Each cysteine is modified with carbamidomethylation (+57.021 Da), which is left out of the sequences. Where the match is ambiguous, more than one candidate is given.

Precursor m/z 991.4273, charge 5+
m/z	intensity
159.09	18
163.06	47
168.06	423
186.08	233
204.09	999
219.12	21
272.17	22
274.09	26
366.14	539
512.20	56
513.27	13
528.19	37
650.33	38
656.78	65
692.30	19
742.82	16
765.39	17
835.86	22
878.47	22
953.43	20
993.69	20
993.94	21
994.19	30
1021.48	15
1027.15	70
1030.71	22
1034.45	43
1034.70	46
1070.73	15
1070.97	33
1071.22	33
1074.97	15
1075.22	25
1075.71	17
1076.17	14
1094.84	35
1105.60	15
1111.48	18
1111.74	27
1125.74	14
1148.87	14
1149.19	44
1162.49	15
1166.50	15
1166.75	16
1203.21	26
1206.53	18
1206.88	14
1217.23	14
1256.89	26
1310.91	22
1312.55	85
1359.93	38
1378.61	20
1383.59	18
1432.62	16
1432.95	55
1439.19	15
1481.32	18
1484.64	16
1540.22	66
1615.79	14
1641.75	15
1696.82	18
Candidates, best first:
1) AEIHGGSLINLTWTAPGDDYDHGTAHK, glycosylated (about 2077 Da of glycan, composition uncertain) 90%
Observed mass: 4952.100 Da
Assignments: {"513.27": "y(5)", "650.33": "y(6) +H", "1312.55": "y(12)", "656.78": "y(12)++", "1383.59": "y(13) +A", "692.30": "y(13)++", "1484.64": "y(14) +T", "742.82": "y(14)++", "835.86": "y(15)++ +W", "765.39": "b(8)", "878.47": "b(9) +I", "1105.60": "b(11) +NL", "168.06": "ox HexNAc-2H2O", "186.08": "ox HexNAc-H2O", "204.09": "ox HexNAc", "366.14": "ox HexHexNAc", "512.20": "ox HexHexNAcFuc", "528.19": "ox Hex2HexNAc", "1027.15": "Y1+++", "1094.84": "Y2+++", "1148.87": "Y3+++", "1256.89": "Y5+++", "1540.22": "Y1++", "1641.75": "Y2++", "159.09": "imm. W", "1149.19": "Y3+++ isotope"}

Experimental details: The peptides come from proteins digested with trypsin. Precursor fragmentation: HCD.